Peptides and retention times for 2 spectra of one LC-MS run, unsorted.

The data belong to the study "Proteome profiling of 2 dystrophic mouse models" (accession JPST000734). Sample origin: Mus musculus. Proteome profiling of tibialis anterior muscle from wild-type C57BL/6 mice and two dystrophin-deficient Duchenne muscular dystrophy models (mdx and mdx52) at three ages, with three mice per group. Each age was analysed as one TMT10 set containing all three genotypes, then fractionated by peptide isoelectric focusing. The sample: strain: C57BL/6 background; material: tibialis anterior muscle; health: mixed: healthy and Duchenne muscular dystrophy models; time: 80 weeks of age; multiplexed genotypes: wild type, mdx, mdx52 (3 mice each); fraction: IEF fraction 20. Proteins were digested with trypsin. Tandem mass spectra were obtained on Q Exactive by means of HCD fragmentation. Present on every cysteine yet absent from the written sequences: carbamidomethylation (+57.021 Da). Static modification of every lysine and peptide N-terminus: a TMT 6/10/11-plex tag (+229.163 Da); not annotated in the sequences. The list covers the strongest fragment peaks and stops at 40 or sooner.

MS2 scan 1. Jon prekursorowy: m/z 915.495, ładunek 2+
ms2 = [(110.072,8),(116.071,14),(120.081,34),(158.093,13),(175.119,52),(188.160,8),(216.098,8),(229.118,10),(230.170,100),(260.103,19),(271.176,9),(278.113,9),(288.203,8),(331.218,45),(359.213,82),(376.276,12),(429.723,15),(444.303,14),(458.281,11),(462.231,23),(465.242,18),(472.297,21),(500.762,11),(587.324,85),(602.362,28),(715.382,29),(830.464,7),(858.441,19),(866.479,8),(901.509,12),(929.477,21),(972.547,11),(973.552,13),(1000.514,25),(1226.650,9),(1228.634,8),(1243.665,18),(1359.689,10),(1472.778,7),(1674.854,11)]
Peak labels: y1 +R at 175.119; y2 +L at 288.203; y5 +VSQ at 602.362; y8 +AVE at 901.509; y9 +A at 972.547; y11 +QE[Methyl] at 1243.665; b1 +E at 359.213; b2 +I at 472.297; b3 +D at 587.324; b4 +Q at 715.382; b5 +E[Methyl] at 858.441; b6 +A at 929.477; b7 +A at 1000.514; b9 +VE at 1228.634; y1-17 at 158.093; y2-17 at 271.176; a1 at 331.218; a2 at 444.303; int. SQ at 216.098; int. ID at 229.118; intact tag at 230.170; y9 M+1 at 973.552
Putative peptide: EIDQE[Methyl]AAVEVSQLR
ID confidence: probable
Lower-ranked matches: -
Retention time: 49.1 min

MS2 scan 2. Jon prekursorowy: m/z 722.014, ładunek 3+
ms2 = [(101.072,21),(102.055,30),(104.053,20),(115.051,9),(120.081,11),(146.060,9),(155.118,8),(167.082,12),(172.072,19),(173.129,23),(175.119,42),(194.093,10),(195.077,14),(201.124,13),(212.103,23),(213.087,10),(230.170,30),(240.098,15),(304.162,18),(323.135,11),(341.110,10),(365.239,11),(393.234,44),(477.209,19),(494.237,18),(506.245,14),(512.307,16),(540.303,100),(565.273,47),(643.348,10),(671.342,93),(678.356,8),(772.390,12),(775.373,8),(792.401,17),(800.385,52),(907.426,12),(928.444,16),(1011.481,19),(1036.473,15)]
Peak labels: y1 +R at 175.119; y2 +E at 304.162; y3 +W[Trp->Kynurenin] at 494.237; y4 +A at 565.273; y5 +L at 678.356; y6 +N at 792.401; y7 +D at 907.426; y8 +E at 1036.473; b1 +Y at 393.234; b2 +F at 540.303; b3 +M at 671.342; b4 +E at 800.385; b5 +Q at 928.444; y3-17 at 477.209; y6-17 at 775.373; b6-18 at 1011.481; a1 at 365.239; a2 at 512.307; a3 at 643.348; a4 at 772.390; int. TV-28 at 173.129; int. TV at 201.124; Imm-Q at 101.072; Imm-E at 102.055; Imm-M at 104.053; Imm-F at 120.081; intact tag at 230.170
Putative peptide: YFMEQTVEDNLAW[Trp->Kynurenin]ER
ID confidence: probable
Lower-ranked matches: -
Retention time: 54.1 min